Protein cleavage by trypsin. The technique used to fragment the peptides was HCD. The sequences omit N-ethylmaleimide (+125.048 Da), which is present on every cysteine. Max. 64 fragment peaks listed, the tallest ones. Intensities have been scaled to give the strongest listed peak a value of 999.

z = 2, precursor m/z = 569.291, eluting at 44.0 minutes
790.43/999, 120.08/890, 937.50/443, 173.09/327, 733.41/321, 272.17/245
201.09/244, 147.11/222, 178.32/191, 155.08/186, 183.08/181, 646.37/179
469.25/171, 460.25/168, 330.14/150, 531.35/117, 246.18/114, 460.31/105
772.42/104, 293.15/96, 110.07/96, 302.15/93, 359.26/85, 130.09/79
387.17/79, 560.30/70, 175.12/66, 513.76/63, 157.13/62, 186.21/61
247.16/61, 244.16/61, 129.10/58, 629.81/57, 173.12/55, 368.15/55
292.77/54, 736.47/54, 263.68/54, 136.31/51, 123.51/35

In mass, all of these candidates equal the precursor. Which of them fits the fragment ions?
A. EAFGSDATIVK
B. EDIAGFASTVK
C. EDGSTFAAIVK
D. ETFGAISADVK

(A)
The b and y ions that match come to 11 for A, 2 for B, 3 for C and 2 for D.

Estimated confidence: confident, 99%
Assigned peaks:
120.08 → Imm-F
129.10 → y1-18
130.09 → y1-17
147.11 → y1
173.09 → a2
183.08 → b2-18
201.09 → b2
246.18 → y2
330.14 → b3-18
359.26 → y3
387.17 → b4-18
460.25 → y9-18^2
460.31 → y4
469.25 → y9^2
531.35 → y5
646.37 → y6
733.41 → y7
772.42 → y8-18
790.43 → y8
937.50 → y9